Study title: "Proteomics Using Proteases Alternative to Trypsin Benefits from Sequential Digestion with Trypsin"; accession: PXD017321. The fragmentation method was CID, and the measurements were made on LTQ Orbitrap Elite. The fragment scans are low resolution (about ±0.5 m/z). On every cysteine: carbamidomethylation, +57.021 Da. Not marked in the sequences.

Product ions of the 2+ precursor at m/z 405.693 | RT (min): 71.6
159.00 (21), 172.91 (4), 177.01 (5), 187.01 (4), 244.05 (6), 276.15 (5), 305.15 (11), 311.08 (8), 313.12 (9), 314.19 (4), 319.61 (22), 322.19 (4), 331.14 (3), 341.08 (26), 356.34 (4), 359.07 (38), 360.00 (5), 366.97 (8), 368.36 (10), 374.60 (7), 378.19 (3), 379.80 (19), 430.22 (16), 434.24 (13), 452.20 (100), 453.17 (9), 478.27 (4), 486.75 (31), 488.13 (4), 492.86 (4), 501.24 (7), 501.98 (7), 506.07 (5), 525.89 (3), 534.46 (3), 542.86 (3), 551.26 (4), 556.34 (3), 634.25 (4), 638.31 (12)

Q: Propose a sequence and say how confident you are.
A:
1. DGWFKTG, probability 99%

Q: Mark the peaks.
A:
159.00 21 imm. W
172.91 4 b2
177.01 5 y2
187.01 4 n/a
244.05 6 n/a
276.15 5 n/a
305.15 11 y3
311.08 8 n/a
313.12 9 n/a
314.19 4 n/a
319.61 22 y5^2
322.19 4 n/a
331.14 3 a3
341.08 26 b3-H2O
356.34 4 n/a
359.07 38 b3
360.00 5 b3+i
366.97 8 n/a
368.36 10 b6^2
374.60 7 n/a
378.19 3 n/a
379.80 19 n/a
430.22 16 n/a
434.24 13 y4-H2O
452.20 100 y4
453.17 9 y4+i
478.27 4 n/a
486.75 31 n/a
488.13 4 b4-H2O
492.86 4 n/a
501.24 7 n/a
501.98 7 n/a
506.07 5 b4
525.89 3 n/a
534.46 3 n/a
542.86 3 n/a
551.26 4 n/a
556.34 3 n/a
634.25 4 b5
638.31 12 y5

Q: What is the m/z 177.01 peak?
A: At m/z 177.01 the ion is y2, which denotes the last 2 residues (TG), charge 1+.

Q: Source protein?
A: Long-chain-fatty-acid--CoA ligase 2 (lcf2, Q9P7D7), residues 518 to 524.

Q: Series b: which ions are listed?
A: b2, b3, b4, b5 and b6.